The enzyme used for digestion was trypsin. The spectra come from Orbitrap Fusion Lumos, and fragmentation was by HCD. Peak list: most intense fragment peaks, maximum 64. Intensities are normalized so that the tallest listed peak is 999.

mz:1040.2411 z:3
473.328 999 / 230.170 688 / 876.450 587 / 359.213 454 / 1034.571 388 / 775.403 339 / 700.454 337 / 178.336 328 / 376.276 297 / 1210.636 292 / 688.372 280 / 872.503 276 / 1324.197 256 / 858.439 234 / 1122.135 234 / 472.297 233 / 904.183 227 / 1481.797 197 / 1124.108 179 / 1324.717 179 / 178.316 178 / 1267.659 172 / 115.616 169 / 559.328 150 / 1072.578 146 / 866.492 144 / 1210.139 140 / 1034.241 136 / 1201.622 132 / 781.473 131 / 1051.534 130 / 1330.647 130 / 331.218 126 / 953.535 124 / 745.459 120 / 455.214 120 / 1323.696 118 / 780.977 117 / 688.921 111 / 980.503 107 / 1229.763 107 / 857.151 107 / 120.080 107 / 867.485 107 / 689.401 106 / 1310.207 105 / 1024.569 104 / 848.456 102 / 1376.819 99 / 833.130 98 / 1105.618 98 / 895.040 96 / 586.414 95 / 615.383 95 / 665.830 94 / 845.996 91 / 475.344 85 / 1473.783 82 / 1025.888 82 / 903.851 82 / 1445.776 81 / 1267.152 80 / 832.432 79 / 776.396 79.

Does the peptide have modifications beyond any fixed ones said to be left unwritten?
Yes, this peptide has a TMT 6/10/11-plex tag on the N-terminus, a TMT 6/10/11-plex tag on K16 and a TMT 6/10/11-plex tag on K22.

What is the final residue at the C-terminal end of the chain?
Residue: lysine (K).

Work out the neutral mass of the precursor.
Applying (m/z − 1.00728) × 3 yields 3117.701 Da.

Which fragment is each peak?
{"376.276": "y1", "473.328": "y2", "586.414": "y3", "700.454": "y4", "872.503": "y6", "1229.763": "y7", "615.383": "y7++", "1376.819": "y8", "688.921": "y8++", "745.459": "y9++", "780.977": "y10++", "895.040": "y12++", "1122.135": "y16++", "1324.197": "y20++", "359.213": "b1", "472.297": "b2", "559.328": "b3", "688.372": "b4", "775.403": "b5", "876.450": "b6", "1072.578": "b8", "1201.622": "b9", "1330.647": "b10", "1124.108": "b16++", "1210.139": "b18++", "1267.152": "b19++", "1323.696": "b20++", "858.439": "b6-H2O", "331.218": "a1", "848.456": "a6", "1034.241": "precursor-H2O+++", "1034.571": "precursor-NH3+++", "455.214": "internal PVEE", "120.080": "F immonium", "230.170": "tag ion", "781.473": "y10++ 13C", "1210.636": "b18++ 13C", "1267.659": "b19++ 13C"}

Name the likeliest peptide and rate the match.
#1 [TMT6plex]-EISESTPVEEVEALFK[TMT6plex]GDNLPK[TMT6plex] - 0.99

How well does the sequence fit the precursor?
The computed m/z is 1040.2424; the error is therefore -1.3 ppm.